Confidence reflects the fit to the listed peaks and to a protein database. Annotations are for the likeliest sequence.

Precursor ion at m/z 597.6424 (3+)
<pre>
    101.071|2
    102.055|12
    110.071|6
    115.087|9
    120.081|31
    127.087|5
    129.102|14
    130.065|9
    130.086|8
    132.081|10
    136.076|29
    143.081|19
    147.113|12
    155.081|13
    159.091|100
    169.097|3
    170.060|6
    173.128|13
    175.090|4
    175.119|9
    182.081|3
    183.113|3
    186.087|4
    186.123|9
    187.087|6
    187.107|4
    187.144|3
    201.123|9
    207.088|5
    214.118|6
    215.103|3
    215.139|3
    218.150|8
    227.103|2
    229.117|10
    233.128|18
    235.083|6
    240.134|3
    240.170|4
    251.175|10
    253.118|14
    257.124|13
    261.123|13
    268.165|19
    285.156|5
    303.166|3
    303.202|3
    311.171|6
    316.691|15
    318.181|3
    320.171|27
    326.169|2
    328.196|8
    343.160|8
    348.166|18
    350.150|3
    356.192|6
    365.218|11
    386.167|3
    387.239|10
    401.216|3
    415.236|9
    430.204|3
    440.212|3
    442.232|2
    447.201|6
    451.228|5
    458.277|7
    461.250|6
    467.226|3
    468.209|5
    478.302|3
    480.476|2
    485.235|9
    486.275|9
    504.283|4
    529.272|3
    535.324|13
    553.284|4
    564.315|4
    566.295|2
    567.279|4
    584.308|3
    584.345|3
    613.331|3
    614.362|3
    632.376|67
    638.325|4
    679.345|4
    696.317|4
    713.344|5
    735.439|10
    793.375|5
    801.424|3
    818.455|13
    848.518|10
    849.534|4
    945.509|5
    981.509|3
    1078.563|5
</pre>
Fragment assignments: imm(E) 102.055, a2 115.087, imm(F) 120.081, int. PG-CO 127.087, y1-H2O 129.102, y1-NH3 130.086, imm(Y) 136.076, b2 143.081, y1 147.113, int. PG 155.081, imm(W) 159.091, y3++ 183.113, int. AN 186.087, int. NV-CO 186.123, y2-NH3 201.123, int. NV 214.118, y2 218.150, int. EP 227.103, int. VE 229.117, int. PY-CO 233.128, b3 257.124, int. PY 261.123, y5++ 268.165, int. ANV 285.156, y6++ 316.691, int. GLF 318.181, int. VEP 326.169, a4 328.196, int. NVE 343.160, int. YW 350.150, b4 356.192, y3 365.218, y7-NH3++ 401.216, int. PGLF 415.236, int. NVEV 442.232, int. PYW 447.201, b5-H2O 467.226, b5-NH3 468.209, y4 478.302, b5 485.235, y5 535.324, b6-H2O 566.295, b6-NH3 567.279, b6 584.308, y6 632.376, b7-NH3 696.317, b7 713.344, b8-NH3 793.375, y7-NH3 801.424, y7 818.455, y8 981.509, y9 1078.563
Sequence: AANVEVEPYWPGLFAK
Certainty: 99%
Mods: none
Formula: C86H123N19O23
Error: +0.8 ppm
Matched intensity: 67%
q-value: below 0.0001
Neutral mass: 1789.905 Da
Stretches of unproven order: none

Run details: Taxonomy: Drosophila melanogaster. Proteins were proteolysed with trypsin. Instrument: Q Exactive; fragmentation: HCD.